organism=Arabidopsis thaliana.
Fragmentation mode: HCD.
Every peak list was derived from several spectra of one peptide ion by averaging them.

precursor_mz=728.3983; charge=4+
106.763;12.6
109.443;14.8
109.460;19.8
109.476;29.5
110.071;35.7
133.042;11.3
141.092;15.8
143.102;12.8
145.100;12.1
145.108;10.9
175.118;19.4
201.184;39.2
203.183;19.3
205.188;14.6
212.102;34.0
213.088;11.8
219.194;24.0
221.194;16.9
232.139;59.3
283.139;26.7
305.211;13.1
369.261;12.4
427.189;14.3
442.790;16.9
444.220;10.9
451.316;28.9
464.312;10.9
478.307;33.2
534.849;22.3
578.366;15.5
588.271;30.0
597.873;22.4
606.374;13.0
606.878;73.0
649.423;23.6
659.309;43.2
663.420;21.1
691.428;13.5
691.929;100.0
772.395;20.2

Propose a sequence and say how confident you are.
[iTRAQ8plex]-K[iTRAQ8plex]FALSGIGAVGC[Carbamidomethyl]SPNALAGSPDGR [high, 99%]

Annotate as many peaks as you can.
133.042 immonium C(cam); 175.118 y1; 212.102 int. PN; 213.088 int. PD; 232.139 y2; 283.139 int. PNA; 305.211 intact tag; 369.261 b1²⁺; 427.189 y4-NH3; 442.790 b2²⁺; 444.220 y4; 478.307 b3²⁺; 534.849 b4²⁺; 578.366 b5²⁺; 588.271 y6; 597.873 b6-H2O²⁺; 606.878 b6²⁺; 659.309 y7; 663.420 b7²⁺; 691.929 b8²⁺; 772.395 y8

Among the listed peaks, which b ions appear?
b1, b2, b3, b4, b5, b6, b7 and b8.

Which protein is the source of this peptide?
GDSL esterase/lipase At1g29670 (At1g29670, Q9C7N4), residues 214 to 237.

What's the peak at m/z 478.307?
The peak at m/z 478.307 is the ion b3²⁺, which here means the first 3 residues (KFA), charge 2+.